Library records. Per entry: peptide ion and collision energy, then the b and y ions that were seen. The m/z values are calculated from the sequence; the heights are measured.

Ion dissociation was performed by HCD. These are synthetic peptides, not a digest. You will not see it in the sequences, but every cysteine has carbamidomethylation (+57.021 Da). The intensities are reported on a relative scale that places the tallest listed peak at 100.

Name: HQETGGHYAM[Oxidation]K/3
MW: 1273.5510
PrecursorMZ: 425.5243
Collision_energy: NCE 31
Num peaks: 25
147.113 34 y1
266.125 54 b2
294.148 28 y2
333.157 25 y5²⁺
361.668 4 y6²⁺
365.185 33 y3
374.162 100 b7²⁺
390.179 10 y7²⁺
395.167 18 b3
440.703 12 y8²⁺
455.694 53 b8²⁺
491.212 50 b9²⁺
496.215 15 b4
505.224 5 y9²⁺
528.249 73 y4
553.237 10 b5
564.730 6 b10²⁺
569.253 8 y10²⁺
610.258 92 b6
665.308 8 y5
747.317 24 b7
779.350 10 y7
880.398 6 y8
910.380 4 b8
1009.441 3 y9

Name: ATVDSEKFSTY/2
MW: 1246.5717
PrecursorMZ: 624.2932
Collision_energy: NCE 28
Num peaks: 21
173.092 55 b2
182.081 55 y1
272.160 2 b3
283.129 34 y2
370.161 3 y3
387.187 13 b4
474.219 7 b5
517.229 3 y4
538.251 8 y9²⁺
588.775 2 y10²⁺
603.262 5 b6
645.324 20 y5
731.357 5 b7
774.367 16 y6
861.399 53 y7
878.425 12 b8
965.457 21 b9
976.426 100 y8
1066.505 13 b10
1075.494 50 y9
1176.542 2 y10

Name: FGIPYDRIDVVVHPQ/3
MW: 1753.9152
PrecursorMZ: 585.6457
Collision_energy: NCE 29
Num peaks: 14
147.076 3 y1
205.097 10 b2
244.129 28 y2
318.181 4 b3
381.188 4 y3
480.257 16 y4
531.806 1 y9²⁺
589.320 2 y10²⁺
670.852 5 y11²⁺
678.393 2 y6
719.378 100 y12²⁺
775.920 3 y13²⁺
804.431 7 y14²⁺
804.930 5 b14²⁺

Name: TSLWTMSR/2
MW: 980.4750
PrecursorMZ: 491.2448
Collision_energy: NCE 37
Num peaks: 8
175.119 42 y1
189.087 20 b2
262.151 7 y2
393.191 13 y3
494.239 70 y4
680.318 100 y5
793.403 35 y6
880.435 8 y7

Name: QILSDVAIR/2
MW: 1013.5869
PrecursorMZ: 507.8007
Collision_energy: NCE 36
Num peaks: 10
175.119 23 y1
242.150 8 b2
288.203 4 y2
359.240 17 y3
387.229 1 y7²⁺
458.309 55 y4
573.336 28 y5
660.367 84 y6
773.452 100 y7
886.536 7 y8

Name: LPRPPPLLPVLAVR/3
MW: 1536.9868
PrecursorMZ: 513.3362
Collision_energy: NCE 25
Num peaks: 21
175.119 2 y1
211.144 2 b2
281.179 7 b5²⁺
327.719 82 y6²⁺
329.705 10 b6²⁺
345.224 6 y3
367.245 1 b3
384.261 7 y7²⁺
386.247 19 b7²⁺
442.789 19 b8²⁺
458.309 22 y4
491.316 2 b9²⁺
540.850 1 b10²⁺
557.377 8 y5
597.392 1 b11²⁺
654.430 100 y6
658.404 3 b6
712.959 2 y13²⁺
767.514 4 y7
771.488 60 b7
884.572 45 b8

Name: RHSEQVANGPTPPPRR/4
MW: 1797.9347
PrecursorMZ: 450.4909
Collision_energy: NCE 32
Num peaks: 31
147.587 4 b2²⁺
175.119 26 y1
191.103 6 b3²⁺
255.625 14 b4²⁺
263.166 10 y4²⁺
274.164 4 y7³⁺
294.167 17 b2
311.693 55 y5²⁺
319.654 100 b5²⁺
331.186 1 y9³⁺
362.217 7 y6²⁺
369.188 22 b6²⁺
381.199 8 b3
404.707 5 b7²⁺
410.743 18 y7²⁺
428.273 5 y3
439.254 62 y8²⁺
461.728 2 b8²⁺
490.239 6 b9²⁺
496.275 83 y9²⁺
510.242 44 b4
525.326 10 y4
531.794 97 y10²⁺
581.328 33 y11²⁺
622.378 22 y5
638.300 77 b5
645.357 5 y12²⁺
723.426 3 y6
737.369 13 b6
808.406 6 b7
922.449 2 b8

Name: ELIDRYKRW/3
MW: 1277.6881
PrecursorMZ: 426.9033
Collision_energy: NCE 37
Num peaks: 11
205.097 3 y1
243.134 2 b2
326.682 1 y4²⁺
361.198 12 y2
404.732 51 y5²⁺
462.246 81 y6²⁺
489.293 9 y3
518.788 100 y7²⁺
537.806 5 b8²⁺
575.330 13 y8²⁺
652.357 14 y4

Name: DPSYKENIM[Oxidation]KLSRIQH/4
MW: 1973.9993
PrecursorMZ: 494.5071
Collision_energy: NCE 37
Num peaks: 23
156.077 100 y1
213.087 11 b2
284.135 3 y2
300.119 5 b3
320.680 2 y5²⁺
343.527 2 y8³⁺
377.222 10 y6²⁺
381.222 3 y9³⁺
397.219 5 y3
441.269 12 y7²⁺
504.949 13 y12³⁺
514.787 14 y8²⁺
553.320 4 y4
559.303 9 y13³⁺
571.329 4 y9²⁺
588.314 20 y14³⁺
628.351 7 y10²⁺
640.353 31 y5
692.872 16 y11²⁺
753.437 29 y6
756.919 17 y12²⁺
834.363 3 b7
881.532 13 y7

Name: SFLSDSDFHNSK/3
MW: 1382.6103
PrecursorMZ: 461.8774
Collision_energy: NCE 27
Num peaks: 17
147.113 3 y1
234.145 6 y2
235.108 49 b2
316.661 6 y5²⁺
348.192 16 b3
374.175 2 y6²⁺
417.691 20 y7²⁺
475.204 24 y8²⁺
485.247 12 y4
518.720 100 y9²⁺
575.262 94 y10²⁺
632.315 14 y5
648.796 3 y11²⁺
747.342 9 y6
834.374 18 y7
949.401 24 y8
1036.437 19 b9

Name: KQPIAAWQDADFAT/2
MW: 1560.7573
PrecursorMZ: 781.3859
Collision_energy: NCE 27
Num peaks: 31
120.066 48 y1
191.103 100 y2
257.161 77 b2
338.171 22 y3
354.214 13 b3
398.229 10 b7²⁺
453.198 4 y4
462.259 10 b8²⁺
467.298 83 b4
519.772 23 b9²⁺
524.235 2 y5
538.335 60 b5
555.291 11 b10²⁺
609.372 86 b6
612.804 73 b11²⁺
639.262 2 y6
686.338 30 b12²⁺
721.857 19 b13²⁺
767.321 8 y7
795.451 53 b7
923.510 25 b8
953.400 8 y8
1024.437 1 y9
1038.537 12 b9
1095.474 2 y10
1109.574 19 b10
1208.558 2 y11
1224.601 94 b11
1305.611 11 y12
1371.669 25 b12
1442.706 4 b13

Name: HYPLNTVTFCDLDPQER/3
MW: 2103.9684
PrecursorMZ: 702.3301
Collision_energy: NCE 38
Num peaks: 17
175.119 15 y1
265.140 3 y4²⁺
301.130 19 b2
432.220 3 y3
463.740 1 b8²⁺
511.266 10 b4
529.273 100 y4
625.309 9 b5
644.300 6 y5
726.357 9 b6
757.384 7 y6
825.425 4 b7
872.411 9 y7
926.473 2 b8
1032.442 8 y8
1179.510 3 y9
1280.558 4 y10